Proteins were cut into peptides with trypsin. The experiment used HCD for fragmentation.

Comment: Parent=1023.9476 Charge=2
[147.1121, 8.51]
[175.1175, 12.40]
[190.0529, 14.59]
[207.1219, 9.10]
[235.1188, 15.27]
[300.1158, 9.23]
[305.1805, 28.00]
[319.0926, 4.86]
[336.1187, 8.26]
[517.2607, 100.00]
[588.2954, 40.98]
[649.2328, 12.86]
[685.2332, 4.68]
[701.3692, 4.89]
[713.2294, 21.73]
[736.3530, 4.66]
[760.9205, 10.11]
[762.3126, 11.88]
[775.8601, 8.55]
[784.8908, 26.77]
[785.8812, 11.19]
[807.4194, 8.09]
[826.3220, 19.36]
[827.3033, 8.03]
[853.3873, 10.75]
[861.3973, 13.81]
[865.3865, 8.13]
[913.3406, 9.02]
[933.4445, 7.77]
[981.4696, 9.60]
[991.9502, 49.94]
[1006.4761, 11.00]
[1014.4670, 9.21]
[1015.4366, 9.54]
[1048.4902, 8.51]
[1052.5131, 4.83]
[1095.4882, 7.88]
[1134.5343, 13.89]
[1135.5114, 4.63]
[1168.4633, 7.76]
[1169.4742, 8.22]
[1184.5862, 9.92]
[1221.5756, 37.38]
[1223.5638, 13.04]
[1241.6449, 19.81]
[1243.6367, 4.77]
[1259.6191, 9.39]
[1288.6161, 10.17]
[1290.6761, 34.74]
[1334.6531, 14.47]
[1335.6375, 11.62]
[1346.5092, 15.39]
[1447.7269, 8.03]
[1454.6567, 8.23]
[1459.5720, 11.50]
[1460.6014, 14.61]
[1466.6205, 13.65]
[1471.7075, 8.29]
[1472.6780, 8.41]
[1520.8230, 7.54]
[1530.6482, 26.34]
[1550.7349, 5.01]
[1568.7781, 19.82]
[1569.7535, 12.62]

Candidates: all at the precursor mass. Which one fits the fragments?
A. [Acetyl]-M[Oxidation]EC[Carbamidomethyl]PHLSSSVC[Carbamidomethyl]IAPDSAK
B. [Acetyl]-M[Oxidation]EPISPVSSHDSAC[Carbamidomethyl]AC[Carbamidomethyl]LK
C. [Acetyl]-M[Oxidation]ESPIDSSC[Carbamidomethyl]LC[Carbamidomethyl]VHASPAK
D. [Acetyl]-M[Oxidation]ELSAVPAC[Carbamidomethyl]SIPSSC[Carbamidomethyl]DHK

A, namely [Acetyl]-M[Oxidation]EC[Carbamidomethyl]PHLSSSVC[Carbamidomethyl]IAPDSAK. The number of matched b and y ions is 20 for A, 3 for B, 3 for C and 3 for D.

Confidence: 99%
Ion assignments: 517.2607 (y5) | 991.9502 (precursor-CH4SO²⁺) | 588.2954 (y6) | 1221.5756 (y12) | 305.1805 (y3) | 784.8908 (y15²⁺) | 1530.6482 (b13) | 713.2294 (b5) | 1568.7781 (y15) | 826.3220 (b6) | 1346.5092 (b11) | 235.1188 (internal-PH) | 190.0529 (b1) | 1334.6531 (y13) | 1134.5343 (y11) | 861.3973 (y8) | 649.2328 (b5-CH4SO) | 1459.5720 (b12) | 1015.4366 (precursor-NH3²⁺) | 300.1158 (internal-PDS) | 207.1219 (internal-PH-CO) | 913.3406 (b7) | 147.1121 (y1) | 1471.7075 (y14) | 1454.6567 (y14-NH3) | 1169.4742 (b10-H2O 13C) | 1168.4633 (b10-H2O) | 1550.7349 (y15-H2O) | 701.3692 (y7) | 319.0926 (b2) | 736.3530 (y14²⁺)